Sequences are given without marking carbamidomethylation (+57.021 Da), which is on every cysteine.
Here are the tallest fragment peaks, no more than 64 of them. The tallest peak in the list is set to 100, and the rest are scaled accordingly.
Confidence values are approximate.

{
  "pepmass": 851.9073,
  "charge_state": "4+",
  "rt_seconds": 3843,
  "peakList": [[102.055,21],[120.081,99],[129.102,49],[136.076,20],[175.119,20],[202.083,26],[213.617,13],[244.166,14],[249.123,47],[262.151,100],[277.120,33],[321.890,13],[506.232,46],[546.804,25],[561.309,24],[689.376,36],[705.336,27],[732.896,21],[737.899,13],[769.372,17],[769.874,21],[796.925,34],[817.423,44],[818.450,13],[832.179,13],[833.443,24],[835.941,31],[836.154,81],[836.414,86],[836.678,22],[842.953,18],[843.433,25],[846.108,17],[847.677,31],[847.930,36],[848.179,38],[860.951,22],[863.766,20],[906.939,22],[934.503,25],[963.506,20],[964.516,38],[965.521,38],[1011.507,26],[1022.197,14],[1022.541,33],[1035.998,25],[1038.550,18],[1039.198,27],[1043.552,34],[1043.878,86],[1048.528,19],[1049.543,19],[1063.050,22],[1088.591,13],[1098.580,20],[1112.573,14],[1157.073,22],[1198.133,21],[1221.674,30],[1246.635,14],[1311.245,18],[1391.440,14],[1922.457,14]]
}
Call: FESTM[Oxidation]KRDPTAEQFQEELEKFQQAIDSR
Match confidence: 90%
Competing matches: n/a
PTMs: oxidation on M5; Chemical formula: C146H226N40O52S; Calculated mass: 3403.5990 Da; Protein: Caspase-14 (CASP14, P31944); Position in protein: 48-75; Organism: Homo sapiens; Residues whose order the peaks leave open: F1-E2, S3-D8, P9-E12, Q13-F14, E16-E19, K20-F21, A24-D26
Fragment assignments: 262.151 y2; 120.081 imm(F); 249.123 a2; 506.232 b8++; 817.423 y7; 277.120 b2; 705.336 b12++; 546.804 y9++; 561.309 y5; 860.951 y14++; 906.939 b15++; 102.055 imm(E); 175.119 y1

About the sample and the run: The origin of the sample is Homo sapiens. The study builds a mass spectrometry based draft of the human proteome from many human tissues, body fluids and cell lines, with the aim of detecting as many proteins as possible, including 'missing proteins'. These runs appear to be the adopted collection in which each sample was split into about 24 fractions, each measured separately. Protease for the digest: trypsin. Fragmentation | HCD.